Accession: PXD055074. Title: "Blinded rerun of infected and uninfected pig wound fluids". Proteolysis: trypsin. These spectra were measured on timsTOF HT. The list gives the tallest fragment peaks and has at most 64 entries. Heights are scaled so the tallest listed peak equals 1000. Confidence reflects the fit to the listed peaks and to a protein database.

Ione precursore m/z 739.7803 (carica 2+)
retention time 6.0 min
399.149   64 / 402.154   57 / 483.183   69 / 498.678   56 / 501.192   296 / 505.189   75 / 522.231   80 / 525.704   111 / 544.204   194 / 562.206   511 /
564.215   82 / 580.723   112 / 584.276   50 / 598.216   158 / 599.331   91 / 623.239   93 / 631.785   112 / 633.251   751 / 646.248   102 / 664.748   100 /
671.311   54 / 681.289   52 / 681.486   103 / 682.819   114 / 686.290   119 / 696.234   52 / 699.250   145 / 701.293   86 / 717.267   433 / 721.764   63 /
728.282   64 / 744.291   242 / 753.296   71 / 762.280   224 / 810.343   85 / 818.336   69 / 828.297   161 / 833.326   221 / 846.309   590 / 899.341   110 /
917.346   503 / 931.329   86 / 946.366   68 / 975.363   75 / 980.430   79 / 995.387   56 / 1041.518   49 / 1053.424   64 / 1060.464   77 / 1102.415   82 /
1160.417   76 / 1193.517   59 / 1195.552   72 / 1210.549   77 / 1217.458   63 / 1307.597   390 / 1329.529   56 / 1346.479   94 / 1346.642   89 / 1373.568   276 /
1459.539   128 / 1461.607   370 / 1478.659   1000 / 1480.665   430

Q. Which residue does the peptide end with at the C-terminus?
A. Asparagine, symbol N.

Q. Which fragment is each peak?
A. y5 at 505.189; y6 +G at 562.206; y7 +A at 633.251; y8 +E at 762.280; y9 +A at 833.326; b4 at 402.154; b7 +DEA at 717.267; b8 +E at 846.309; b9 +A at 917.346; b12 +GEG at 1160.417; b13 +G at 1217.458; b14 +E at 1346.479; y6-H2O at 544.204; y8-H2O at 744.291; b7-H2O at 699.250; b8-H2O at 828.297; b9-H2O at 899.341

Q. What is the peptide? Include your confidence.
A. DTQGDEAEAGEGGEN (99%)